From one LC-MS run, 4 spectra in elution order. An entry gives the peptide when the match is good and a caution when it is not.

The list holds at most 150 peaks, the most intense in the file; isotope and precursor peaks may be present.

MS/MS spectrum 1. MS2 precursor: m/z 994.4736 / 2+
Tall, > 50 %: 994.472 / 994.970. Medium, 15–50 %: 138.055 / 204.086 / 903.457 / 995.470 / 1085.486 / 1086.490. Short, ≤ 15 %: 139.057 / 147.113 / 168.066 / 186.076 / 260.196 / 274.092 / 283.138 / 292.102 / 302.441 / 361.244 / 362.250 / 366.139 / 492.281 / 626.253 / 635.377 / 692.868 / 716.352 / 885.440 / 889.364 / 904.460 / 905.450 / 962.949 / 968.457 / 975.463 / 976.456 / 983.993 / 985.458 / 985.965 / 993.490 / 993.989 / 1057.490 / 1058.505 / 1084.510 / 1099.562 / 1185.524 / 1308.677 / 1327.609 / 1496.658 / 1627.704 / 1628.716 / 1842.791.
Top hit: SGQSEDRQ(deam)PVPGQQ(deam)MTLK
How sure: long shot, 35%
Alternative assignments: SGQSEDRQ(deam)PVPGQ(deam)QMTLK [long shot, 30%]; SGQ(deam)SEDRQPVPGQQ(deam)MTLK [long shot, 10%]; SGQ(deam)SEDRQPVPGQ(deam)QMTLK [long shot, 10%]
The doubt is over which residue is modified.
Peak labels (first sequence): precursor²⁺ 994.472; precursor²⁺ 13C 994.970; b10 1085.486; precursor²⁺ 13C2 995.470; y8 903.457; b10 13C 1086.490; y8 13C 904.460; precursor-NH3²⁺ 985.965; y3 361.244; y2 260.196; b14 1496.658; a10 1057.490; b15 13C 1628.716; b8 889.364; y4 492.281; b15 1627.704; y1 147.113; y8-H2O 885.440; precursor-H2O²⁺ 985.458; y12²⁺ 692.868; internal PGQ 283.138; y3 13C 362.250

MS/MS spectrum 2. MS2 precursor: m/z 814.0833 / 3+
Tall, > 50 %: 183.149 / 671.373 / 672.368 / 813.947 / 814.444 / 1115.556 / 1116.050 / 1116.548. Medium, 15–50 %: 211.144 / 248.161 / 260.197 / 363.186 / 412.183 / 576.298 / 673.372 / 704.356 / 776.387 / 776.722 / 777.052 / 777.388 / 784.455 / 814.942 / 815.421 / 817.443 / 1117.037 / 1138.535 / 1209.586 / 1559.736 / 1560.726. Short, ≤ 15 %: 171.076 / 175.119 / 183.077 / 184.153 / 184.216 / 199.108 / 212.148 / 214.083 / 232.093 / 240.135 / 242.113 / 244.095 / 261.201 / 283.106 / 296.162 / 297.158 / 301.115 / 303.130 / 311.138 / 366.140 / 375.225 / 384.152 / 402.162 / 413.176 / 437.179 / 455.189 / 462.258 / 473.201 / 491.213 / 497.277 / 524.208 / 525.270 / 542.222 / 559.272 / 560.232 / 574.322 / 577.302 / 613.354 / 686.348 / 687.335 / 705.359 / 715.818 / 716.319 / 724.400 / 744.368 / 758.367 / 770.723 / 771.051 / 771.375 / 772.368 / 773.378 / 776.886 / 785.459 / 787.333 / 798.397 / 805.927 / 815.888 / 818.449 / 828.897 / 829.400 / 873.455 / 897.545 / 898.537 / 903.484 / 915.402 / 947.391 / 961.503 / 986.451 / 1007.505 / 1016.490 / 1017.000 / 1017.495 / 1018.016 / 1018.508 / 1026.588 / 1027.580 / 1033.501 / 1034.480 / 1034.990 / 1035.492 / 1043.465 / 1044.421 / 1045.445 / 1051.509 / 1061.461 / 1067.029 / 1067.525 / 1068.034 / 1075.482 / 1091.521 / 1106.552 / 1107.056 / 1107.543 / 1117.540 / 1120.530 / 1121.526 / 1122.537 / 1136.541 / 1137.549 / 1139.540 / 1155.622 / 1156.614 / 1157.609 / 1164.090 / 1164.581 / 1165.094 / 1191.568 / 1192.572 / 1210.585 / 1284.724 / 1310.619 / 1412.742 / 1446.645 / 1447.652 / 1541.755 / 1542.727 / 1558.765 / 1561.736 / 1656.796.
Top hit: LPPTTTC(cam)QQ(deam)Q(deam)KEELLPAQDIK
How sure: long shot, 35%
Alternative assignments: LPPTTTC(cam)Q(deam)QQ(deam)KEELLPAQDIK [long shot, 30%]; LPPTTTC(cam)Q(deam)Q(deam)QKEELLPAQDIK [long shot, 30%]
The doubt is over which residue is modified.
Peak labels (first sequence): y19²⁺ 13C 1116.050; y19²⁺ 1115.556; y6 671.373; y19²⁺ 13C2 1116.548; a2 183.149; y20³⁺ 13C 776.722; b2 211.144; y20³⁺ 776.387; y2 260.197; y7 784.455; y20³⁺ 13C2 777.052; internal PAQD 412.183; y20³⁺ 13C3 777.388; y7 13C 785.459; y17²⁺ 13C2 1017.495; y9 1026.588; y18²⁺ 13C 1067.525; y19-H2O²⁺ 1106.552; b18²⁺ 1033.501; y10 1155.622; y8 897.545; b14²⁺ 828.897; y18²⁺ 13C2 1068.034; y3 375.225; b14²⁺ 13C 829.400; a2 13C 184.153; y17²⁺ 1016.490; y19-H2O²⁺ 13C 1107.056; y18²⁺ 1067.029; internal PAQDI 525.270; y20²⁺ 1164.090; y17²⁺ 13C 1017.000; internal PAQ 297.158; b2 13C 212.148; y2 13C 261.201; y17-H2O²⁺ 1007.505; b14 1656.796; internal PPT 296.162; y12 1412.742; b7 771.375; y5 574.322

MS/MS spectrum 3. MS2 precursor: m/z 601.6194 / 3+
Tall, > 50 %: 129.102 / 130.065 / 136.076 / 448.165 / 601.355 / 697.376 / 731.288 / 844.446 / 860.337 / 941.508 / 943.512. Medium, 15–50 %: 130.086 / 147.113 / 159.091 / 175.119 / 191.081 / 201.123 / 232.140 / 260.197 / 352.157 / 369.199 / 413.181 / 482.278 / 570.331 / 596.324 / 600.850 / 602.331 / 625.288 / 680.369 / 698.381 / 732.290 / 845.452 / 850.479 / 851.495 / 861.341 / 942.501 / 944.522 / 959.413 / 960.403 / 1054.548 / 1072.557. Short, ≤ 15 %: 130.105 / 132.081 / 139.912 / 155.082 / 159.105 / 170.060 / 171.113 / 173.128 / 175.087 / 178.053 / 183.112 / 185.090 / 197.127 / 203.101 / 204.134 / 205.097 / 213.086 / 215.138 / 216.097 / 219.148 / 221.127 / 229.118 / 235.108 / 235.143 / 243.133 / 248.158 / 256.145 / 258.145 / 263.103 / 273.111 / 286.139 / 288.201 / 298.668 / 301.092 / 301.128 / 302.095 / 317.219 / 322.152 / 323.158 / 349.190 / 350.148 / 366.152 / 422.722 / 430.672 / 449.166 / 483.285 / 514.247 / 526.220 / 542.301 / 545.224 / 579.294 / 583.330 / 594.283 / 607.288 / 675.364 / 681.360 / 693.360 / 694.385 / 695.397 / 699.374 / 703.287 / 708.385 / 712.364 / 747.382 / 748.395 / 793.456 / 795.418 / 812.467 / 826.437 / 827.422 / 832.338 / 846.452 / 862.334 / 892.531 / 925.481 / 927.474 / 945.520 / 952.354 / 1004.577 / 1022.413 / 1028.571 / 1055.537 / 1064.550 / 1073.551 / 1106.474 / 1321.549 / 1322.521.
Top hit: M(ox)GNFPWQ(-nh3)VFTNIHGR
How sure: toss-up, 60%
Alternative assignments: M(ox)GN(-nh3)FPWQVFTNIHGR [long shot, 5%]; MGNFPW(ox)Q(-nh3)VFTNIHGR [long shot, 5%]
The doubt is over which residue is modified.
Peak labels (first sequence): b7 860.337; y7 844.446; y6 697.376; b4-H2O 448.165; b6-H2O 731.288; y8 943.512; b7 13C 861.341; y5 596.324; b8 959.413; y7 13C 845.452; imm. W 159.091; y8 13C 944.522; y6 13C 698.381; y1 175.119; y3 369.199; b6-H2O 13C 732.290; y4 482.278; y2 232.140; y9 1054.548; b4-H2O 13C 449.166; a7 832.338; y7²⁺ 422.722; y7-NH3 827.422; y7 13C2 846.452; y5-NH3 579.294; b9 1106.474; b3-H2O 301.092; b11 1321.549; y6²⁺ 349.190; y8 13C2 945.520; b5-H2O 545.224; y4 13C 483.285; y7-H2O 826.437; y5²⁺ 298.668; internal TN 216.097

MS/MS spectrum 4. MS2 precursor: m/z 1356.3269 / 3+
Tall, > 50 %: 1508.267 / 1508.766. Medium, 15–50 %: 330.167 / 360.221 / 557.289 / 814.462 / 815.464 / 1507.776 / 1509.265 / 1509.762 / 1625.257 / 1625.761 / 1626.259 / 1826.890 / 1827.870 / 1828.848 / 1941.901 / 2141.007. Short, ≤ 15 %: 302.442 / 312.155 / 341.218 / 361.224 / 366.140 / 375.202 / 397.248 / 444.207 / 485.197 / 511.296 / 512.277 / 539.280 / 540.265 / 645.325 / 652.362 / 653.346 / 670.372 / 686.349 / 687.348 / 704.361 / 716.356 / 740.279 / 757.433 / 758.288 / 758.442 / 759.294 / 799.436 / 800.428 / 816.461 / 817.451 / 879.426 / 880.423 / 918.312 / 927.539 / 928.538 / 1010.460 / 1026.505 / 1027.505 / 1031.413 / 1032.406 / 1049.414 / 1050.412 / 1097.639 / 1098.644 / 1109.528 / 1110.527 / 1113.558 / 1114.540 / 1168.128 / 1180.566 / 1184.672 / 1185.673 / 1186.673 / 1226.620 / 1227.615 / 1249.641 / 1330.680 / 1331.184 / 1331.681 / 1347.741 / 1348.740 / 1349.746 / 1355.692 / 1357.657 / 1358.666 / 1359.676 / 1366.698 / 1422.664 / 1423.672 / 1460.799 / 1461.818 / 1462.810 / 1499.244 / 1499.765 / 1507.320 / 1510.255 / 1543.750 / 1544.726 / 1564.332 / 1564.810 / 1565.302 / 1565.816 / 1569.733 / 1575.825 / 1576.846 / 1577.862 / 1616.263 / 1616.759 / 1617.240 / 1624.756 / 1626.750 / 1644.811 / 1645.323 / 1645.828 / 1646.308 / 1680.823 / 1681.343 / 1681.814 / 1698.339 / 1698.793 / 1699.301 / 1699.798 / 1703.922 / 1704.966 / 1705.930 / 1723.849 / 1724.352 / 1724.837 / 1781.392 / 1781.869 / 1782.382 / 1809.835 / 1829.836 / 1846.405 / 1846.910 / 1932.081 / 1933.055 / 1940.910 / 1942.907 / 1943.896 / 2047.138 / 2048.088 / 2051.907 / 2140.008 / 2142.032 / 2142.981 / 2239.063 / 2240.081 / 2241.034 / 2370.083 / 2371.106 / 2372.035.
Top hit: IDTINLFPATLFDAYMVAQ(deam)NPGEWMLSC(cam)QNLNHLK with an M+1 precursor
How sure: very likely, 90%
Chemical formula: C183H277N45O54S3
Peak labels: b16 1826.890; y28²⁺ 1625.257; y28²⁺ 13C 1625.761; y28²⁺ 13C2 1626.259; y18 2141.007; y16 13C 1941.901; b5 557.289; b3 330.167; y9 1113.558; y16 1940.910; b5-NH3 540.265; b3-H2O 312.155; y16 13C2 1942.907; y29²⁺ 1698.793; b5-H2O 539.280; b7 817.451; y28-H2O²⁺ 13C 1616.759; b6 670.372; internal DTIN 444.207; y12 1543.750; y29²⁺ 13C2 1699.798; y20 2371.106; internal NLF 375.202; b20 2240.081; internal PATLFD 645.325; y10 13C 1227.615; y29²⁺ 13C 1699.301; y8 1026.505; b6-H2O 652.362; y15-NH3 1809.835; y10 1226.620; y3 397.248; y28-H2O²⁺ 1616.263; y28²⁺ 13C3 1626.750; internal INL 341.218; y16 13C3 1943.896; y8 13C 1027.505; b7-NH3 800.428; b6-NH3 653.346; b7-H2O 799.436; y17-H2O 2051.907; y4 511.296

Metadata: Species: Homo sapiens. Conditions of this sample: material: depleted plasma; treatment: adalimumab; clinical group: axial spondyloarthritis, non-responder. Proteins were subjected to digestion with trypsin. Instrument = Q Exactive HF.